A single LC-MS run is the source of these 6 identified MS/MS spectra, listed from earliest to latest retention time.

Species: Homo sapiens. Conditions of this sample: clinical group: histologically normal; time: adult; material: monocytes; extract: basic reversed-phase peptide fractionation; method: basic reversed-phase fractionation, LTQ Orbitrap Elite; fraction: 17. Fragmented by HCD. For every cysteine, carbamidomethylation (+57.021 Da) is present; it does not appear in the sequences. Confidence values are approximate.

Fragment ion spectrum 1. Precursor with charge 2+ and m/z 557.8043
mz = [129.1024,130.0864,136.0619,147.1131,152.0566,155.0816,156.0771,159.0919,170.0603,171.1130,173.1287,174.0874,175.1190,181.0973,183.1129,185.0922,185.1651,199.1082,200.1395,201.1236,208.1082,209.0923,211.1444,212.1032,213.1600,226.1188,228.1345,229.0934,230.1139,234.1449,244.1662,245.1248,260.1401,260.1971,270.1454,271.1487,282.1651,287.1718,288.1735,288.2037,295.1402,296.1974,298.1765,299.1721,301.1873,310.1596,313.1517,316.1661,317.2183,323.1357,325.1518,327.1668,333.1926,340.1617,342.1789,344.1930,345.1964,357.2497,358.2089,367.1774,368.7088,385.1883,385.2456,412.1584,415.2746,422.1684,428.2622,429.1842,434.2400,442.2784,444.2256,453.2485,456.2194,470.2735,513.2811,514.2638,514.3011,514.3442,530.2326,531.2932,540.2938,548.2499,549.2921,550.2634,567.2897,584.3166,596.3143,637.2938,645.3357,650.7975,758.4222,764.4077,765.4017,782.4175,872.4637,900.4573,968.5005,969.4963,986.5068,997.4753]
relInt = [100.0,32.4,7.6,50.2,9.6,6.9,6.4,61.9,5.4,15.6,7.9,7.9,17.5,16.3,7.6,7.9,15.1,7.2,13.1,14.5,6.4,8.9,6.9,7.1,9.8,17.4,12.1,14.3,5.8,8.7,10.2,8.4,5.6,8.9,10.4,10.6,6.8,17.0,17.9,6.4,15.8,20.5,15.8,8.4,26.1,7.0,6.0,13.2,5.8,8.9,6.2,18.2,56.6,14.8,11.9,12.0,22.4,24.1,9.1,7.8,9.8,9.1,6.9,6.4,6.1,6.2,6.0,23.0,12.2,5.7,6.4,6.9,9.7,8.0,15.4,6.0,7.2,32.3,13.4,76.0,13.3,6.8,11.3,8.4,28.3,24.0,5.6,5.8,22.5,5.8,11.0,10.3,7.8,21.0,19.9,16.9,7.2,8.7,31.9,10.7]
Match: KNNLNPTWK, confident, 99%
Calculated monoisotopic mass: 1113.5931 Da
Labelled peaks:
129.1024 y_1-H2O
531.2932 y_4
159.0919 Imm-W
333.1926 y_2
147.1131 y_1
130.0864 y_1-NH3
986.5068 y_8
567.2897 b_5-NH3
584.3166 b_5
645.3357 y_5
782.4175 b_7
872.4637 y_7
226.1188 b_2-NH3
295.1402 internal NPT-H2O
513.2811 y_4-H2O
340.1617 b_3-NH3
316.1661 y_2-NH3
434.2400 y_3
342.1789 internal NNL
549.2921 precursor-NH3++
758.4222 y_6
764.4077 b_7-H2O
456.2194 internal NNLN
385.1883 internal PTW
969.4963 b_8 iso1
470.2735 b_4
367.1774 internal PTW-H2O
968.5005 b_8
453.2485 b_4-NH3
514.2638 y_4-NH3
313.1517 internal NPT
442.2784 a_4

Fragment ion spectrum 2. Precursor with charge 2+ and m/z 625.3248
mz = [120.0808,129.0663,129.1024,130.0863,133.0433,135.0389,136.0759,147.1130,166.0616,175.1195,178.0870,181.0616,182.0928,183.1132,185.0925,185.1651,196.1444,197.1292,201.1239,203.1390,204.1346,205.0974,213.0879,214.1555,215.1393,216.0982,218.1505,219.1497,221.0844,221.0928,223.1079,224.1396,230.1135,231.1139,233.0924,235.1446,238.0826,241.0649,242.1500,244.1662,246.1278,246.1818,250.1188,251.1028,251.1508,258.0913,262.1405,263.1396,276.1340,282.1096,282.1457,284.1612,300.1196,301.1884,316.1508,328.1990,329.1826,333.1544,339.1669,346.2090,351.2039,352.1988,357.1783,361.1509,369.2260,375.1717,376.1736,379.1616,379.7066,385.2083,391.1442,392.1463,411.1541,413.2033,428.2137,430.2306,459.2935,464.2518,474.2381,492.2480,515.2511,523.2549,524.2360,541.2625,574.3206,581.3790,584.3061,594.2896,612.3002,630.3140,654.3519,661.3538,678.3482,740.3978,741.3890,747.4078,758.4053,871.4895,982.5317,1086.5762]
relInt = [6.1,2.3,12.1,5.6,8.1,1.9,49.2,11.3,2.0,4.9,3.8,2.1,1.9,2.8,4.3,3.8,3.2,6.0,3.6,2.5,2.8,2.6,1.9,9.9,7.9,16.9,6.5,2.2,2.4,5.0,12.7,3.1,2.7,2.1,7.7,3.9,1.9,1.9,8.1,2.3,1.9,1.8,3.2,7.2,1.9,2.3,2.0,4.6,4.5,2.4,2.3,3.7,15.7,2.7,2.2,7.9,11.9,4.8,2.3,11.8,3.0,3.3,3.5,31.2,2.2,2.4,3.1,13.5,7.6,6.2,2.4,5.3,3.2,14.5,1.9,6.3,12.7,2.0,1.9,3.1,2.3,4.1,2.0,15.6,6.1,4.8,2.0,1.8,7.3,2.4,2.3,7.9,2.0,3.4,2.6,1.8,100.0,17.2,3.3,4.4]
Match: YSQLPSDLQAK, confident, 99%
Calculated monoisotopic mass: 1248.6350 Da
Labelled peaks:
758.4053 y_7
136.0759 Imm-Y
361.1509 b_3-H2O
871.4895 y_8
216.0982 internal SQ
300.1196 internal PSD
541.2625 internal PSDLQ
413.2033 internal LPSD
379.1616 b_3
223.1079 a_2
459.2935 y_4
129.1024 y_1-H2O
329.1826 y_3-NH3
346.2090 y_3
147.1130 y_1
214.1555 internal QL-CO
242.1500 internal QL
328.1990 y_3-H2O
661.3538 y_6
233.0924 b_2-H2O
379.7066 y_7++
612.3002 internal PSDLQA
251.1028 b_2
218.1505 y_2
574.3206 y_5
130.0863 y_1-NH3
1086.5762 y_10
185.0925 internal PS
201.1239 y_2-NH3
357.1783 internal DLQ
740.3978 y_7-H2O
492.2480 b_4
282.1096 internal PSD-H2O
316.1508 internal SDL
464.2518 a_4
474.2381 b_4-H2O
428.2137 internal DLQA

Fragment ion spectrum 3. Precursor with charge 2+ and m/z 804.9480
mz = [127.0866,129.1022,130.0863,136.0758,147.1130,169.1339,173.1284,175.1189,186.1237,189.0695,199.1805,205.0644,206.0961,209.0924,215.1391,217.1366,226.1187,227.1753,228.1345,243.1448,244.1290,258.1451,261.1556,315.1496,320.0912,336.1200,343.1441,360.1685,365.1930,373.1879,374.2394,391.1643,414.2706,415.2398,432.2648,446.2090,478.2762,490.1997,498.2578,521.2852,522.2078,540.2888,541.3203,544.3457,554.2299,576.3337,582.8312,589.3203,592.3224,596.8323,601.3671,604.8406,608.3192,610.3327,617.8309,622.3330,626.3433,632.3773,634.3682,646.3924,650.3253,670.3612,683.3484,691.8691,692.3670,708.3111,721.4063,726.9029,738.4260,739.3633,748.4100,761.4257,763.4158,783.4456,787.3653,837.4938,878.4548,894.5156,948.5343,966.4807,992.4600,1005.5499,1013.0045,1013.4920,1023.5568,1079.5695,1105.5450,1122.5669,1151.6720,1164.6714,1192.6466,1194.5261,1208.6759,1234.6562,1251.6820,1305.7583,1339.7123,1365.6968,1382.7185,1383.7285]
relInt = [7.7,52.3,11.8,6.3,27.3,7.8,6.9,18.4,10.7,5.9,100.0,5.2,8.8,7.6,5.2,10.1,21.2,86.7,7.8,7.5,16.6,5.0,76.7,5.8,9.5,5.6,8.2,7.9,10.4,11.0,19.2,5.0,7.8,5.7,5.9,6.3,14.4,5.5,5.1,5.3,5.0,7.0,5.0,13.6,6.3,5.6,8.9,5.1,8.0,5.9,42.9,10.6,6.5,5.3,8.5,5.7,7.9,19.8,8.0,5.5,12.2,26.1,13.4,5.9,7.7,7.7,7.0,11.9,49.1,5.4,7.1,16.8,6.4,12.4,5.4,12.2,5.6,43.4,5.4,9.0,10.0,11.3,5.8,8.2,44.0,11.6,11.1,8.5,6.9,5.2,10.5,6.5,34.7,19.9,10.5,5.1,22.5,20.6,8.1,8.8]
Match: (carb)-LLMGKEGVHGGLINK, fairly confident, 95%
Calculated monoisotopic mass: 1607.8817 Da
Labelled peaks:
199.1805 internal LI-CO
227.1753 internal LI
261.1556 y_2
129.1022 a_1
738.4260 y_7
1023.5568 y_10
894.5156 y_9
601.3671 y_6
1208.6759 y_12
147.1130 y_1
670.3612 y_13++
1339.7123 y_13
374.2394 y_3
244.1290 y_2-NH3
544.3457 y_5
837.4938 y_8
726.9029 y_14++
130.0863 y_1-NH3
1005.5499 y_10-H2O
1105.5450 b_11-NH3
186.1237 internal GK
604.8406 y_12++
365.1930 internal HGGL
1122.5669 b_11
228.1345 internal IN
243.1448 y_2-H2O
721.4063 y_7-NH3
446.2090 internal MGKE
189.0695 internal MG
576.3337 y_11++
258.1451 internal KE

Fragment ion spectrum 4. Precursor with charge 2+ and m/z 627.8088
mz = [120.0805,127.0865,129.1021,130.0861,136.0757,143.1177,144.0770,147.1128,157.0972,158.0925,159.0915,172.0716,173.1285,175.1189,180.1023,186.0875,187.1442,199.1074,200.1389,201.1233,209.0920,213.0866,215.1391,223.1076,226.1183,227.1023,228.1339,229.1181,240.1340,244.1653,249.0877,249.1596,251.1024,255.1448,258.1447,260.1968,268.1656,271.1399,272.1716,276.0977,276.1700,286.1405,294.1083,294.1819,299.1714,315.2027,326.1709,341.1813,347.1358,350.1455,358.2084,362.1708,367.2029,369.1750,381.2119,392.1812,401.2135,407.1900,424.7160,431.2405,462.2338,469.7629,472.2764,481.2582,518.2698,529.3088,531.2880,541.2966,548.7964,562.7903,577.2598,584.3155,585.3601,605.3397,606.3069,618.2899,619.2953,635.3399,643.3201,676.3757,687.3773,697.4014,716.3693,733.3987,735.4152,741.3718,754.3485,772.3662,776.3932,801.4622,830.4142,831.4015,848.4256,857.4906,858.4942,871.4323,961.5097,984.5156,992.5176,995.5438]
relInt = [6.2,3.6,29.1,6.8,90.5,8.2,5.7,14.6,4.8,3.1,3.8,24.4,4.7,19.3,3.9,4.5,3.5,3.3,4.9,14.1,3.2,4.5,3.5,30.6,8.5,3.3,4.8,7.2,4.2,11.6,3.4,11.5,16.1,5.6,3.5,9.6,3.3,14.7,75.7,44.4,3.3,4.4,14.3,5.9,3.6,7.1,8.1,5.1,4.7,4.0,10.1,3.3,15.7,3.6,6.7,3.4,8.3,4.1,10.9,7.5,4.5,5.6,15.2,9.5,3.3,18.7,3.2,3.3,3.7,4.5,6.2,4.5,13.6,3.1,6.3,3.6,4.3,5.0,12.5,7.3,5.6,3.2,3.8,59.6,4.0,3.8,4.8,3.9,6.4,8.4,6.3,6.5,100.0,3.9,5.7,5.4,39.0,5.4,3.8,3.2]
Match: (carb)-SYIDGFKEPR, confident, 99%
Calculated monoisotopic mass: 1253.6041 Da
Labelled peaks:
848.4256 y_7
136.0757 Imm-Y
272.1716 y_2
733.3987 y_6
276.0977 b_2-H2O
961.5097 y_8
175.1189 y_1
529.3088 y_4
367.2029 y_6++
294.1083 b_2
201.1233 internal ID-CO
424.7160 y_7++
481.2582 y_8++
401.2135 y_3
676.3757 y_5
229.1181 internal ID
831.4015 y_7-NH3
830.4142 y_7-H2O
120.0805 Imm-F
255.1448 y_2-NH3
562.7903 y_9++
462.2338 internal GFKE
286.1405 internal IDG
619.2953 precursor-NH3++
240.1340 internal KE-H2O
407.1900 b_3
716.3693 y_6-NH3
258.1447 internal KE
392.1812 internal YID
276.1700 internal FK
199.1074 internal EP-CO
227.1023 internal EP
209.0920 internal EP-H2O
158.0925 y_1-NH3

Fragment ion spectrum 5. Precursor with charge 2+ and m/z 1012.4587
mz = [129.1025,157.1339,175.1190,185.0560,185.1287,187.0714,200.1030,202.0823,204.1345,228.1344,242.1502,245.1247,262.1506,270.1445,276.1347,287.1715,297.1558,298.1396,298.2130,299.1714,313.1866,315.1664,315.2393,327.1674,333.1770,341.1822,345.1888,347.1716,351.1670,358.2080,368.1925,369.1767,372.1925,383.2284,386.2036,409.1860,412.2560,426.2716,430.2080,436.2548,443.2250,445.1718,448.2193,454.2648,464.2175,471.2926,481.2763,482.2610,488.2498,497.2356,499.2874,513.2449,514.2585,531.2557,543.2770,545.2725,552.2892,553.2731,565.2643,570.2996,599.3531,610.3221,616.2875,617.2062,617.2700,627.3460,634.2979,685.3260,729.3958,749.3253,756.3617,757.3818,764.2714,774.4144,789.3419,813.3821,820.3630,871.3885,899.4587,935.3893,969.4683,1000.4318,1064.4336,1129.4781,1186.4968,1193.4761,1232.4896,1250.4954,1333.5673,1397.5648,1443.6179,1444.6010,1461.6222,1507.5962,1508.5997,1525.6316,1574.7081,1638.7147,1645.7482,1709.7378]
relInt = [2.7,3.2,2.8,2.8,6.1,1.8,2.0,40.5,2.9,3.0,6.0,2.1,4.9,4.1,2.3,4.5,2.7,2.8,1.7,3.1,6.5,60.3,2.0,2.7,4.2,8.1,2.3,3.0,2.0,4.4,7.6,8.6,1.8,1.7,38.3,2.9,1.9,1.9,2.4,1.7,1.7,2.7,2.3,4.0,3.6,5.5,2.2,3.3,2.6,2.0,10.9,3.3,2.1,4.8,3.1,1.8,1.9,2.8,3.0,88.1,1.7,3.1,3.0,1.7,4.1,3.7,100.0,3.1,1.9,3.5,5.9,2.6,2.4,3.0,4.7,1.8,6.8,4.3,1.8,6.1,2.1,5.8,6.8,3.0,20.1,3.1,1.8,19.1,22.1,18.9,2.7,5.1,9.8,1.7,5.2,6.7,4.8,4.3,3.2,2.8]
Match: SNLALQFGEEDADPGAM(ox)SR, confident, 99%
Calculated monoisotopic mass: 2022.8953 Da
Labelled peaks:
634.2979 y_6
570.2996 y_6-CH4SO
315.1664 b_3
202.0823 b_2
386.2036 b_4
1333.5673 y_13-CH4SO
1186.4968 y_12-CH4SO
1250.4954 y_12
1397.5648 y_13
499.2874 b_5
1461.6222 y_14-CH4SO
369.1767 b_4-NH3
368.1925 b_4-H2O
1064.4336 y_10
820.3630 y_8
1525.6316 y_14
313.1866 internal ALQ
185.1287 internal LA
935.3893 y_9
242.1502 internal LQ
756.3617 y_8-CH4SO
1000.4318 y_10-CH4SO
471.2926 a_5
1508.5997 y_14-NH3
262.1506 y_2
1574.7081 y_15-CH4SO
287.1715 a_3
358.2080 a_4
871.3885 y_9-CH4SO
1638.7147 y_15
617.2700 y_6-NH3
627.3460 b_6
749.3253 y_7
482.2610 b_5-NH3
157.1339 internal LA-CO
1645.7482 y_16-CH4SO
610.3221 b_6-NH3
1193.4761 y_11
299.1714 internal NLA
685.3260 y_7-CH4SO
228.1344 internal NL
1129.4781 y_11-CH4SO
774.4144 b_7
616.2875 y_6-H2O
409.1860 y_3
185.0560 b_2-NH3
298.1396 b_3-NH3
175.1190 y_1
1709.7378 y_16
297.1558 b_3-H2O
757.3818 b_7-NH3
276.1347 internal QF
345.1888 y_3-CH4SO
481.2763 b_5-H2O
245.1247 y_2-NH3
412.2560 internal NLAL
426.2716 internal LALQ
1232.4896 y_12-H2O
187.0714 internal GE
599.3531 a_6
298.2130 internal LAL

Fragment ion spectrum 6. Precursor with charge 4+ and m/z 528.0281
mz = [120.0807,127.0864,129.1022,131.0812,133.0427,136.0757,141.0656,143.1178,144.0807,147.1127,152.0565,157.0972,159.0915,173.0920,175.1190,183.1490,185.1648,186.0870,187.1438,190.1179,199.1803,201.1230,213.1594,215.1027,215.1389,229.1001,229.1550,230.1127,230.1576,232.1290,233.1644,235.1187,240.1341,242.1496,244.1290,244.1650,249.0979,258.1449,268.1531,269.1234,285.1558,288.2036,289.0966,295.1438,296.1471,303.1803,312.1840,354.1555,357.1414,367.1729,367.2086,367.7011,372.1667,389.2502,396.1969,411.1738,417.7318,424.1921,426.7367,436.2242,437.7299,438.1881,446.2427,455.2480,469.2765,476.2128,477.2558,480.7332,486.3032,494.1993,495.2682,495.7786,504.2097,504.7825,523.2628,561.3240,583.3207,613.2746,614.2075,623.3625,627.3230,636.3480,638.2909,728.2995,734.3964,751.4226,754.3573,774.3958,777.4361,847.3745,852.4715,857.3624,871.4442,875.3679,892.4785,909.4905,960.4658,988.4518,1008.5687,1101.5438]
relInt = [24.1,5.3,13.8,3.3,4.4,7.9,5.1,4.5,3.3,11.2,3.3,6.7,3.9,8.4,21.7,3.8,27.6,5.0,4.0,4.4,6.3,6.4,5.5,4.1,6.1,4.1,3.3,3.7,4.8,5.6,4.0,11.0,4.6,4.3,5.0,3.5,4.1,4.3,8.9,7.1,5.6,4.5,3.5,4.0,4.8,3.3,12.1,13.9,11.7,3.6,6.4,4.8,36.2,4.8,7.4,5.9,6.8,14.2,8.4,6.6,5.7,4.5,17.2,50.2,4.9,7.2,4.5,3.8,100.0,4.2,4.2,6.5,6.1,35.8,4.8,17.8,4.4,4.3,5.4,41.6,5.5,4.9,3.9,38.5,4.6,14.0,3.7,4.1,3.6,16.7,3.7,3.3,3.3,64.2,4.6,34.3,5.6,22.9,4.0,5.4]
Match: SFHPSGDFILVGTQHPTLR, confident, 99%
Calculated monoisotopic mass: 2108.0803 Da
Labelled peaks:
486.3032 y_4
875.3679 b_8
455.2480 y_8++
623.3625 y_5
728.2995 b_7
372.1667 b_3
504.7825 y_9++
909.4905 y_8
185.1648 internal LV-CO
120.0807 Imm-F
988.4518 b_9
175.1190 y_1
561.3240 y_10++
446.2427 y_8-H2O++
847.3745 a_8
424.1921 internal GTQH
751.4226 y_6
354.1555 b_3-H2O
129.1022 internal VG-CO
312.1840 y_5++
357.1414 internal PSGD
235.1187 internal HP
426.7367 y_7++
417.7318 y_7-H2O++
157.0972 internal VG
495.7786 y_9-H2O++
367.2086 y_6-H2O++
215.1389 internal TL
504.2097 internal PSGDF
213.1594 internal LV
1101.5438 b_10
469.2765 y_4-NH3
367.7011 y_6-NH3++
389.2502 y_3
240.1341 internal VGT-H2O
734.3964 y_6-NH3
288.2036 y_2
438.1881 b_8++
613.2746 b_6
258.1449 internal VGT
187.1438 internal TL-CO
1008.5687 y_9
852.4715 y_7
230.1127 internal TQ
367.1729 internal TQH
303.1803 y_5-H2O++
857.3624 b_8-H2O